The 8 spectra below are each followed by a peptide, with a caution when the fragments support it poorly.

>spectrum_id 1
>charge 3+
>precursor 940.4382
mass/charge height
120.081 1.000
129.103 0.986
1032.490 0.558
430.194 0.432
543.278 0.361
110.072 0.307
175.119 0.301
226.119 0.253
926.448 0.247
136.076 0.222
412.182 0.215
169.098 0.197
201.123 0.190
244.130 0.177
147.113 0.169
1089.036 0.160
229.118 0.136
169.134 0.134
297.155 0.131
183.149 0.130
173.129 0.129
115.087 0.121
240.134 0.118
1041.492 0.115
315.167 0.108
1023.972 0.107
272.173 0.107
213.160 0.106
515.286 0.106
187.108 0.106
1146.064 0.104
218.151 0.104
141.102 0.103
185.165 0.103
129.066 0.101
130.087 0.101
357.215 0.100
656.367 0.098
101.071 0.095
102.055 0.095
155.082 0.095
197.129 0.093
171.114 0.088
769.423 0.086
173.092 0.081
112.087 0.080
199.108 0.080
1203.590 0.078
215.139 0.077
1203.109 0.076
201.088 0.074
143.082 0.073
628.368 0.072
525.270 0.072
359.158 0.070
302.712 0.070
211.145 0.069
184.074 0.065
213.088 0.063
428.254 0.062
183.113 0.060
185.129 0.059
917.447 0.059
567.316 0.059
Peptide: ADKDIIPDAAIRHSQET(ph)ENYHTGR picked at isotope +2
Estimated probability: 0.40
Not ruled out: ADKDIIPDAAIRHS(ph)QETENYHTGR picked at isotope +2 - 0.35; ADKDIIPDAAIRHSQETENYHT(ph)GR picked at isotope +2 - 0.15
The doubt is over which residue is modified.
Organism: Neurospora crassa
Fragment annotation (first sequence): 175.119 y(1) +R | 315.167 b(3) +ADK | 430.194 b(4) +D | 543.278 b(5) +I | 656.367 b(6) +I | 926.448 y(16)-H3PO4(2+) | 1032.490 y(18)-H3PO4(2+) | 1089.036 y(19)-H3PO4(2+) | 297.155 b(3)-H2O | 412.182 b(4)-H2O | 525.270 b(5)-H2O | 515.286 a(5) | 628.368 a(6) | 357.215 internal KDI | 359.158 internal DKD | 101.071 immonium Q | 102.055 immonium E | 110.072 immonium H | 112.087 immonium R-NH3 | 136.076 immonium Y

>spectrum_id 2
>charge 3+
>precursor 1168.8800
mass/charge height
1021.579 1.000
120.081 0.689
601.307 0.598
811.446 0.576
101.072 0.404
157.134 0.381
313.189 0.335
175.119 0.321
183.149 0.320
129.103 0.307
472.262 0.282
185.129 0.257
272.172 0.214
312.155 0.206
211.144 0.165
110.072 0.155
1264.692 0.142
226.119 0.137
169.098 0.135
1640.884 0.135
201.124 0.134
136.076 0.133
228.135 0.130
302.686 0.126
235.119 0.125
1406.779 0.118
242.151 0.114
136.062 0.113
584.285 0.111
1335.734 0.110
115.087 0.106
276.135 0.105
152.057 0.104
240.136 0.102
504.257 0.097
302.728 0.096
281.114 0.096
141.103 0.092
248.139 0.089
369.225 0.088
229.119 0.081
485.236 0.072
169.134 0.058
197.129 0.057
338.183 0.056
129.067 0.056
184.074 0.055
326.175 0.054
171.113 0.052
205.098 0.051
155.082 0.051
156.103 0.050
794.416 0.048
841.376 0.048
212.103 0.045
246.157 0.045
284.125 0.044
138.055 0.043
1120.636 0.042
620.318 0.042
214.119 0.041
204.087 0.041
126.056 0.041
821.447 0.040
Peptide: AIQFGFDES(ph)PAITHST(ph)PHAAGSVPIPIPGSNAR picked at isotope +2
Estimated probability: 0.25
Not ruled out: AIQFGFDES(ph)PAIT(ph)HSTPHAAGSVPIPIPGSNAR picked at isotope +2 - 0.20; AIQFGFDES(ph)PAITHS(ph)TPHAAGSVPIPIPGSNAR picked at isotope +2 - 0.20; AIQFGFDESPAIT(ph)HST(ph)PHAAGSVPIPIPGSNAR picked at isotope +2 - 0.10
The doubt is over which residue is modified.
Fragment annotation (first sequence): 175.119 y(1) +R | 246.157 y(2) +A | 504.257 y(5) +GSN | 601.307 y(6) +P | 811.446 y(8) +PI | 1021.579 y(10) +PI | 1120.636 y(11) +V | 1264.692 y(13) +GS | 1335.734 y(14) +A | 1406.779 y(15) +A | 1640.884 y(17) +PH | 185.129 b(2) +AI | 313.189 b(3) +Q | 841.376 b(15)(2+) | 584.285 y(6)-NH3 | 794.416 y(8)-NH3 | 157.134 a(2) | 129.067 internal AG | 141.103 internal PA-CO | 155.082 internal PG | 169.098 internal PA | 169.134 internal VP-CO | 183.149 internal PI-CO | 197.129 internal VP | 205.098 internal FG | 211.144 internal PI | 235.119 internal PH | 242.151 internal IQ | 248.139 internal QF-CO | 276.135 internal QF | 101.072 immonium Q | 110.072 immonium H | 120.081 immonium F

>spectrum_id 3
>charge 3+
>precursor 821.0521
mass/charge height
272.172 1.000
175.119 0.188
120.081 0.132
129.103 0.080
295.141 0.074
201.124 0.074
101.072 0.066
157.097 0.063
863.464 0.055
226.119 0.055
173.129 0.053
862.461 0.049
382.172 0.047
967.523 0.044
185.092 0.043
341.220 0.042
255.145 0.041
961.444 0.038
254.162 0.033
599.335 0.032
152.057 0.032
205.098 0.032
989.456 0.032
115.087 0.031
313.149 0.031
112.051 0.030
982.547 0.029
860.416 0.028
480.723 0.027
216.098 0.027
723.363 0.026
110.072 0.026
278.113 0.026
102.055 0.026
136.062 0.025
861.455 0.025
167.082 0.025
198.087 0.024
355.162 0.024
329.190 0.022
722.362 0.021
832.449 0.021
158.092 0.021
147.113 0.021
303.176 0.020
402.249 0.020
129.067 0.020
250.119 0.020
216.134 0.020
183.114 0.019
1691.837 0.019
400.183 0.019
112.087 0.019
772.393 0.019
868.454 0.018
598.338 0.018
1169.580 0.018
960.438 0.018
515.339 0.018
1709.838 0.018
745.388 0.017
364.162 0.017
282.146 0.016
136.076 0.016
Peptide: SPQSPQESVSDVGLRVPT(ph)EDPR picked at isotope +1
Estimated probability: 0.30
Not ruled out: SPQSPQESVS(ph)DVGLRVPTEDPR picked at isotope +1 - 0.10; SPQSPQES(ph)VSDVGLRVPTEDPR picked at isotope +1 - 0.10
The doubt is over which residue is modified.
Fragment annotation (first sequence): 175.119 y(1) +R | 272.172 y(2) +P | 185.092 b(2) +SP | 313.149 b(3) +Q | 400.183 b(4) +S | 158.092 y(1)-NH3 | 254.162 y(2)-H2O | 255.145 y(2)-NH3 | 167.082 b(2)-H2O | 295.141 b(3)-H2O | 382.172 b(4)-H2O | 157.097 a(2) | 198.087 internal QS-H2O | 216.098 internal QS | 226.119 internal PQ | 355.162 internal PQE | 101.072 immonium Q | 102.055 immonium E | 112.087 immonium R-NH3

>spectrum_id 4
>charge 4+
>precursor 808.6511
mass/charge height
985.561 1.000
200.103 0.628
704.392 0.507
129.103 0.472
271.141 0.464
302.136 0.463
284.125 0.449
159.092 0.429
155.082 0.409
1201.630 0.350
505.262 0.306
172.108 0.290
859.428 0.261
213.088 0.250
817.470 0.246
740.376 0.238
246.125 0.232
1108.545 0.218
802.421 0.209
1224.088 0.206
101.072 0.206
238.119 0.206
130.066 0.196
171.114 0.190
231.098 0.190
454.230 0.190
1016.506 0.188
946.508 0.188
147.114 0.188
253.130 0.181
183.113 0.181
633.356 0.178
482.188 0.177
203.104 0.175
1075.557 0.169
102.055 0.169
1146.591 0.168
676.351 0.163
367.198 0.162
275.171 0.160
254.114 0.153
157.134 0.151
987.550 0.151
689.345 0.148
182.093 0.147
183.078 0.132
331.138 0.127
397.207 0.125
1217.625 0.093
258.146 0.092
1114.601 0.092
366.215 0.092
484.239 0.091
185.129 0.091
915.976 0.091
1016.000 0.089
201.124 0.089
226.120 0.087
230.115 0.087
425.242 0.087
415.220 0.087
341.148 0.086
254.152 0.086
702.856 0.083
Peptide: QAALSWGATEGQAELKDEQAAEEIAKTEQK picked at isotope +1
Estimated probability: 0.95
Mods: none
Monoisotopic mass: 3229.5739 Da
Matched intensity: 57%
Backbone bonds with an ion: 16 of 29
Organism: Neurospora crassa
Fragment annotation: 147.114 y(1) +K | 275.171 y(2) +Q | 505.262 y(4) +TE | 253.130 y(4)(2+) | 633.356 y(5) +K | 704.392 y(6) +A | 817.470 y(7) +I | 946.508 y(8) +E | 1075.557 y(9) +E | 1146.591 y(10) +A | 1217.625 y(11) +A | 859.428 y(15)(2+) | 915.976 y(16)(2+) +L | 1016.000 y(18)(2+) +AE | 1108.545 y(20)(2+) +GQ | 200.103 b(2) +QA | 271.141 b(3) +A | 129.103 y(1)-H2O | 258.146 y(2)-NH3 | 182.093 b(2)-H2O | 183.078 b(2)-NH3 | 254.114 b(3)-NH3 | 366.215 b(4)-H2O | 367.198 b(4)-NH3 | 454.230 b(5)-NH3 | 101.072 a(1) | 172.108 a(2) | 157.134 internal AL-CO | 183.113 internal LS-H2O | 185.129 internal AL | 201.124 internal LS | 213.088 internal TE-H2O | 231.098 internal TE | 331.138 internal SWG | 102.055 immonium E | 159.092 immonium W | 1016.506 y(18)(2+) iso1

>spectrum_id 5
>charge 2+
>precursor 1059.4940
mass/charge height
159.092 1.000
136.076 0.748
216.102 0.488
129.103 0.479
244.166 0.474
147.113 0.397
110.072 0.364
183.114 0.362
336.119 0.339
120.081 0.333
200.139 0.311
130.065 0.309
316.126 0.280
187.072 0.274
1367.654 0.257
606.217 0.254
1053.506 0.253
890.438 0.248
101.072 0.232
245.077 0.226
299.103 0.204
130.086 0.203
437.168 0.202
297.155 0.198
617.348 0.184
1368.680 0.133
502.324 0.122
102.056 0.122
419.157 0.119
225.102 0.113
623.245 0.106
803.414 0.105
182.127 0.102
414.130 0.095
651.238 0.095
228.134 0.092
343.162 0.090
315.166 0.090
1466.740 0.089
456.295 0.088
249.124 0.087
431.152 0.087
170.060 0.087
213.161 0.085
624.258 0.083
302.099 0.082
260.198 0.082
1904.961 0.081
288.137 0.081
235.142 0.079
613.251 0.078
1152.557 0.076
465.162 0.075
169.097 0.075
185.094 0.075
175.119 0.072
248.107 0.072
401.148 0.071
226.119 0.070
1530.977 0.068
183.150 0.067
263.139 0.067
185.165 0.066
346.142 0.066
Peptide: WEDGYVSGAVYSGEDELLK picked at isotope +1
Estimated probability: 0.99
Mods: none
Monoisotopic mass: 2115.9637 Da
Matched intensity: 49%
Backbone bonds with an ion: 12 of 18
Organism: Neurospora crassa
Fragment annotation: 147.113 y(1) +K | 260.198 y(2) +L | 502.324 y(4) +EL | 617.348 y(5) +D | 803.414 y(7) +GE | 890.438 y(8) +S | 1053.506 y(9) +Y | 1152.557 y(10) +V | 1367.654 y(13) +SGA | 1466.740 y(14) +V | 316.126 b(2) +WE | 431.152 b(3) +D | 651.238 b(5) +GY | 129.103 y(1)-H2O | 130.086 y(1)-NH3 | 288.137 a(2) | 623.245 a(5) | 228.134 internal GAV | 302.099 internal EDG | 315.166 internal VSGA | 336.119 internal DGY | 437.168 internal YSGE | 465.162 internal EDGY | 102.056 immonium E | 136.076 immonium Y | 159.092 immonium W

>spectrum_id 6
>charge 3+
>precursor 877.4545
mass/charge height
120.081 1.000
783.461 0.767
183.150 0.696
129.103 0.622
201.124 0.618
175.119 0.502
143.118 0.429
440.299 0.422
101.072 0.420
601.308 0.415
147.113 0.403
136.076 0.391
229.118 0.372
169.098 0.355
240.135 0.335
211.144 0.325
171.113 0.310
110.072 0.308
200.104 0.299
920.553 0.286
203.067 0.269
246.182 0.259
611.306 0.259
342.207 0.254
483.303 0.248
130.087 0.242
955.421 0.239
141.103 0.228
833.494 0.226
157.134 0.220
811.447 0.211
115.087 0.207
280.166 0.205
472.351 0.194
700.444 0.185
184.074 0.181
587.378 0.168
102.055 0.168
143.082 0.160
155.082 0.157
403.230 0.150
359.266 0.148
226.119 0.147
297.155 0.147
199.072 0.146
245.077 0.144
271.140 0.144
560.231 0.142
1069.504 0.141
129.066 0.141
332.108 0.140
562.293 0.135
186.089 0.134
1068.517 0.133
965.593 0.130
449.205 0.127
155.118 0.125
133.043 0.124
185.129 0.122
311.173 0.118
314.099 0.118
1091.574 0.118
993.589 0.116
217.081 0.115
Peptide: AVLRPYT(ph)PISDESAQGYIDLLVK picked at isotope +2
Estimated probability: 0.90
Mods: phosphorylation on T7
Monoisotopic mass: 2627.3248 Da
Matched intensity: 35%
Backbone bonds with an ion: 9 of 22
Organism: Neurospora crassa
Fragment annotation: 147.113 y(1) +K | 246.182 y(2) +V | 359.266 y(3) +L | 472.351 y(4) +L | 587.378 y(5) +D | 920.553 y(8) +GYI | 171.113 b(2) +AV | 440.299 b(4) +LR | 1091.574 b(9) | 129.103 y(1)-H2O | 130.087 y(1)-NH3 | 783.461 b(7)-H3PO4 | 993.589 b(9)-H3PO4 | 143.118 a(2) | 314.099 internal SDE-H2O | 332.108 internal SDE | 449.205 internal GYID | 101.072 immonium Q | 102.055 immonium E | 136.076 immonium Y

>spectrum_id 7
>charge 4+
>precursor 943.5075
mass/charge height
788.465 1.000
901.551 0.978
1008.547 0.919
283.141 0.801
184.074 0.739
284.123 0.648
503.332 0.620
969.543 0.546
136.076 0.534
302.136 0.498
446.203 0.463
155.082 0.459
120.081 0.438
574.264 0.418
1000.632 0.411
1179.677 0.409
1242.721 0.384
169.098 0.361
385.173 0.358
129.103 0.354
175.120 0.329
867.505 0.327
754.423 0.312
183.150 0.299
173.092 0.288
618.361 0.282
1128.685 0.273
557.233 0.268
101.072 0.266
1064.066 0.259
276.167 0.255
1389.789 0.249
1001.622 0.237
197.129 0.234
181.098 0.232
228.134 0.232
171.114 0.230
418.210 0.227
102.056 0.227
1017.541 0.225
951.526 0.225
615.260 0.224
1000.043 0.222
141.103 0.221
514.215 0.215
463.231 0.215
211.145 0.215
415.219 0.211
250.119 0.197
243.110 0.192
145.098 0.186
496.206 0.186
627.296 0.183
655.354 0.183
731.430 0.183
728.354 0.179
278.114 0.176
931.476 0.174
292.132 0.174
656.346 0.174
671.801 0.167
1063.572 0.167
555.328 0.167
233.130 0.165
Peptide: ATEIANQKLPLPANYQPTADELFNQVLGLDKVTR picked at isotope +3
Estimated probability: 0.90
Not ruled out: ATEIANQKLPLPAN(deam)YQPTADELFNQVLGLDKVTR picked at isotope +2 - 0.10
The extra dalton could be deamidation or an isotope peak.
Mods: none
Monoisotopic mass: 3766.9894 Da
Matched intensity: 76%
Backbone bonds with an ion: 17 of 33
Organism: Neurospora crassa
Fragment annotation (first sequence): 175.120 y(1) +R | 276.167 y(2) +T | 503.332 y(4) +KV | 618.361 y(5) +D | 788.465 y(7) +GL | 901.551 y(8) +L | 1000.632 y(9) +V | 1128.685 y(10) +Q | 1242.721 y(11) +N | 1389.789 y(12) +F | 1008.547 y(18)(2+) | 173.092 b(2) +AT | 302.136 b(3) +E | 415.219 b(4) +I | 728.354 b(7) +ANQ | 969.543 b(9) +KL | 1179.677 b(11) +PL | 1000.043 y(18)-NH3(2+) | 1063.572 y(19)-H2O(2+) | 1064.066 y(19)-NH3(2+) | 155.082 b(2)-H2O | 284.123 b(3)-H2O | 951.526 b(9)-H2O | 145.098 a(2) | 141.103 internal PA-CO | 169.098 internal PA | 171.114 internal LG | 183.150 internal LP-CO | 211.145 internal LP | 228.134 internal QV | 243.110 internal NQ | 250.119 internal NY-CO | 278.114 internal NY | 283.141 internal PAN | 292.132 internal YQ | 385.173 internal PTAD | 446.203 internal PANY | 514.215 internal PTADE | 574.264 internal PANYQ | 656.346 internal PLPANY | 101.072 immonium Q | 102.056 immonium E | 120.081 immonium F | 136.076 immonium Y

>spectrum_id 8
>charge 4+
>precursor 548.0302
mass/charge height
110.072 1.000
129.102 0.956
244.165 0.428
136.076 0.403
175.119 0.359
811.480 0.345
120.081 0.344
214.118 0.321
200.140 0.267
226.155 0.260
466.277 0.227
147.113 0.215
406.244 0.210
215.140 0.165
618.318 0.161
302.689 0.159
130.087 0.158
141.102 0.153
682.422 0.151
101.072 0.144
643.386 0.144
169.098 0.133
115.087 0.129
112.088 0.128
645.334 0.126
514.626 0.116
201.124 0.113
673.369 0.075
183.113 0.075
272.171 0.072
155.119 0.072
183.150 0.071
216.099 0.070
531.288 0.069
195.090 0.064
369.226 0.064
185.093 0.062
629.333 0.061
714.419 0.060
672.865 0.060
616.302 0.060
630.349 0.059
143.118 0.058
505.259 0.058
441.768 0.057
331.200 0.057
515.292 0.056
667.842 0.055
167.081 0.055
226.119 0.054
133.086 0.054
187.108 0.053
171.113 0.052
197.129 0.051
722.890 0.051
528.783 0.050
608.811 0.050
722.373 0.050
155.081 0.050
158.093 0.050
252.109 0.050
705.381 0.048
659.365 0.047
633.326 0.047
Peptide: KPSIS(ph)HTQRPMVIQSSSPK picked at isotope +1
Estimated probability: 0.35
Not ruled out: KPS(ph)ISHTQRPMVIQSSSPK picked at isotope +1 - 0.30; KPSISHT(ph)QRPMVIQSSSPK picked at isotope +1 - 0.20
The doubt is over which residue is modified.
Organism: Neurospora crassa
Fragment annotation (first sequence): 147.113 y(1) +K | 244.165 y(2) +P | 331.200 y(3) +S | 505.259 y(5) +SS | 633.326 y(6) +Q | 226.155 b(2) +KP | 129.102 y(1)-H2O | 130.087 y(1)-NH3 | 616.302 y(6)-NH3 | 528.783 y(10)-NH3(2+) | 672.865 b(12)-H3PO4(2+) | 101.072 immonium Q | 110.072 immonium H | 112.088 immonium R-NH3 | 673.369 b(12)-H3PO4(2+) iso1

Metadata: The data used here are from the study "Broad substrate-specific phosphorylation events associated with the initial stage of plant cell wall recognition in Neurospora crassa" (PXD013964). Species of origin: Neurospora crassa. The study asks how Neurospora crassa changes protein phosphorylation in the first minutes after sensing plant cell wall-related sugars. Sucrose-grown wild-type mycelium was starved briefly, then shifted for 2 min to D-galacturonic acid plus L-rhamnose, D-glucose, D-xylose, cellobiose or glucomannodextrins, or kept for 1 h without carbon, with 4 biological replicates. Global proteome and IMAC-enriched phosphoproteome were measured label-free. Digested with trypsin. Source instrument: Q Exactive.